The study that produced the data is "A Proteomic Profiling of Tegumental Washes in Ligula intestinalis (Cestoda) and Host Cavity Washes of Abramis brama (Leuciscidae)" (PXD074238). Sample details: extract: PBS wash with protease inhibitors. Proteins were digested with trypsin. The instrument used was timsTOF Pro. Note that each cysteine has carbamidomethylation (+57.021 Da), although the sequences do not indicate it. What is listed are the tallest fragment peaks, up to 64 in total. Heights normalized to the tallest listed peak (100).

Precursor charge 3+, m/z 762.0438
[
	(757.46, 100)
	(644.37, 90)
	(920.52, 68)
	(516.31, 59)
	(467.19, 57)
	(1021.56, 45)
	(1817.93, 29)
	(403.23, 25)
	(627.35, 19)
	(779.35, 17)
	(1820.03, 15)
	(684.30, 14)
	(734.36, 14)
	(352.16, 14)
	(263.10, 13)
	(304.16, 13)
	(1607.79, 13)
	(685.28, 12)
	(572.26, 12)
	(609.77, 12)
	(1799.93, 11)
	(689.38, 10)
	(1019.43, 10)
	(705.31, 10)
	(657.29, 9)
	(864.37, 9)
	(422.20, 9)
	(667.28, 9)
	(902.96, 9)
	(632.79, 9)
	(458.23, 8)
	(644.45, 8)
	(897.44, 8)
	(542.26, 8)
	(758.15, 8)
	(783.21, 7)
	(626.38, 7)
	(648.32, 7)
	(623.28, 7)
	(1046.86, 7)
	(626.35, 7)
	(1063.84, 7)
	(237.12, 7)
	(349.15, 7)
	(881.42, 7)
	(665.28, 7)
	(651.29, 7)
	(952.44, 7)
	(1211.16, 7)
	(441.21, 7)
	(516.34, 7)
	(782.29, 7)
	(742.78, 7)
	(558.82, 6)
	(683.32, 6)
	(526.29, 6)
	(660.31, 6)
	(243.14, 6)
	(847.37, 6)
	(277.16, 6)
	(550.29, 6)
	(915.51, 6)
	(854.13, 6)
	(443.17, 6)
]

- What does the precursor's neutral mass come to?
  The calculation (m/z − 1.00728) × 3 returns 2283.110 Da.

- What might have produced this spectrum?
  {"GFFDPNTQENLTYLQLVER": "confident"}

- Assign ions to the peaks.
  304.16 is y2 +ER, 403.23 is y3 +V, 516.31 is y4 +L, 644.37 is y5 +Q, 757.46 is y6 +L, 920.52 is y7 +Y, 1021.56 is y8 +T, 689.38 is y11(2+) +ENL, 1817.93 is y15, 352.16 is b3 +GFF, 467.19 is b4 +D, 779.35 is b7 +PNT, 626.35 is y5-H2O, 627.35 is y5-NH3, 558.82 is y9-H2O(2+), 1799.93 is y15-H2O, 1019.43 is b9-NH3, 263.10 is FD internal, 441.21 is PNTQ internal

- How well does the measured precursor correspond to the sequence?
  Calc. m/z 762.0463, error -3.3 ppm.

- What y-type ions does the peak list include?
  y2, y3, y4, y5, y6, y7, y8, y11 and y15.

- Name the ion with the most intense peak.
  Peak at m/z 757.46, assigned y6: the last 6 residues (LQLVER), charge 1+.

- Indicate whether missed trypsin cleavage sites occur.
  No.